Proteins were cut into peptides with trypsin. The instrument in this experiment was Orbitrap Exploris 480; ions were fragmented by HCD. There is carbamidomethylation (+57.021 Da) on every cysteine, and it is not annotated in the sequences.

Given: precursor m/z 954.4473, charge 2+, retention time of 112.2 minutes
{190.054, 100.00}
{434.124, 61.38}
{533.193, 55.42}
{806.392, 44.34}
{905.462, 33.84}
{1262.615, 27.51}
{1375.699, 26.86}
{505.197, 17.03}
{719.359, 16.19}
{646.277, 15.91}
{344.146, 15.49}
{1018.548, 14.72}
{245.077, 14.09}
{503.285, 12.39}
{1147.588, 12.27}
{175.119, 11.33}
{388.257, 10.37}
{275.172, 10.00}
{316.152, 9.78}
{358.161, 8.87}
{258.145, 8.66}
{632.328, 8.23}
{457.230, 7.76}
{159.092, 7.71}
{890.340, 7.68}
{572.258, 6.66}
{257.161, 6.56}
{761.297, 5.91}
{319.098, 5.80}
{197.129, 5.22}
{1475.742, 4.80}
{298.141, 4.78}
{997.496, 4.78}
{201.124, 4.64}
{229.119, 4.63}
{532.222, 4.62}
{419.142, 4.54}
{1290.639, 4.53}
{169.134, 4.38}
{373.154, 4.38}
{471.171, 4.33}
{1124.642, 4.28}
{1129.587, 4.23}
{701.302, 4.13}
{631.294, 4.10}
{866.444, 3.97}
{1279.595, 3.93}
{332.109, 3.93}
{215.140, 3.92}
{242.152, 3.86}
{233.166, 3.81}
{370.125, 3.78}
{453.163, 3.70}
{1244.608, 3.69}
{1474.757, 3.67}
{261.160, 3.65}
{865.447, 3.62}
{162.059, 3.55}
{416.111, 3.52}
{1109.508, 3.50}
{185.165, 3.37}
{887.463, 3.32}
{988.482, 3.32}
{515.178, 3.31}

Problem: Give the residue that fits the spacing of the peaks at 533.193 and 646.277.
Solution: For a gap of 113.084, the match is leucine or isoleucine (L/I), with residue mass 113.084.

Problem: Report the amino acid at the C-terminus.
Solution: Residue: lysine (K).

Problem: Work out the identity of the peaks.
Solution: 275.172 (y2), 388.257 (y3), 503.285 (y4), 632.328 (y5), 719.359 (y6), 806.392 (y7), 905.462 (y8), 1018.548 (y9), 1147.588 (y10), 1262.615 (y11), 1375.699 (y12), 1474.757 (y13), 190.054 (b1), 319.098 (b2), 434.124 (b3), 533.193 (b4), 646.277 (b5), 890.340 (b7), 257.161 (y2-H2O), 258.145 (y2-NH3), 1129.587 (y10-H2O), 1244.608 (y11-H2O), 370.125 (b3-CH4SO), 416.111 (b3-H2O), 515.178 (b4-H2O), 162.059 (a1), 505.197 (a4), 201.124 (int LD-CO), 229.119 (int LD), 242.152 (int LQ), 245.077 (int ED), 332.109 (int SED), 344.146 (int EDV), 358.161 (int LDE), 419.142 (int SSED), 457.230 (int EDVL)

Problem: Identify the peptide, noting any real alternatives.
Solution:
  [+42.0106]-M[+15.9949]EDVLDEIVSSEDLQK [high, 99%]

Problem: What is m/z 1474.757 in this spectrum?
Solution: The annotation at m/z 1474.757 is y13, which stands for the last 13 residues (VLDEIVSSEDLQK), charge 1+.

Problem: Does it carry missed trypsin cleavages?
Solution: There are none.

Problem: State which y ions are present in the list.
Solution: y2, y3, y4, y5, y6, y7, y8, y9, y10, y11, y12 and y13.

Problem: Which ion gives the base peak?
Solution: At m/z 190.054: b1, corresponding to the first residue (M), charge 1+.